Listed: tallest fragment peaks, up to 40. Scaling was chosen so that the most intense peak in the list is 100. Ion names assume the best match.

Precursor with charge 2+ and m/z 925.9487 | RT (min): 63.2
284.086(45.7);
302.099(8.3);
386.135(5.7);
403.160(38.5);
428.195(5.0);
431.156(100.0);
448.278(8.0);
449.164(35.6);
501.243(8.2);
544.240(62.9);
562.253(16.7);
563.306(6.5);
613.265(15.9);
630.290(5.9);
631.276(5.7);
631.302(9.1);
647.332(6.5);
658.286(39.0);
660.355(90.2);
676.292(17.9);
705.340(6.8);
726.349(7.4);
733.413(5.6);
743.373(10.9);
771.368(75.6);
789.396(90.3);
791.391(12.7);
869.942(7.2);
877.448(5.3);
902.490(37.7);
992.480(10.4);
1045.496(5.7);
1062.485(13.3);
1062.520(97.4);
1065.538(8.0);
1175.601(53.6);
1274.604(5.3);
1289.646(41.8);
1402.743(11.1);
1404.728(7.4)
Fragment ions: 448.278 -> y4; 563.306 -> y5 +D; 660.355 -> y6 +P; 789.396 -> y7 +E; 902.490 -> y8 +I; 1062.520 -> y9 +C(+57.02); 1175.601 -> y10 +I; 1289.646 -> y11 +N; 1402.743 -> y12 +L; 302.099 -> b2 +(+57.02)-ED; 449.164 -> b3 +F; 562.253 -> b4 +L; 676.292 -> b5 +N; 1062.485 -> b8 +IC(+57.02)I; 1045.496 -> y9-NH3; 284.086 -> b2-H2O; 431.156 -> b3-H2O; 544.240 -> b4-H2O; 658.286 -> b5-H2O; 771.368 -> b6-H2O
Proposed peptides:
* (+57.02)-EDFLNIC(+57.02)IEPDTISK (prob. 0.60)
* ED(+57.02)FLNIC(+57.02)IEPDTISK (prob. 0.10)
* E(+57.02)DFLNIC(+57.02)IEPDTISK (prob. 0.05)
Neutral mass: 1849.883 Da

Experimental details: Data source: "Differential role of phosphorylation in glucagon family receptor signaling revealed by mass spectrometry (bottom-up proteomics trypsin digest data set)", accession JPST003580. organism=Homo sapiens. Sample conditions: strain: FreeStyle 293-F; material: cells; treatment: biotinylated GCGR agonist; dose: 1 µM; time: 10 min. Cleaved with trypsin.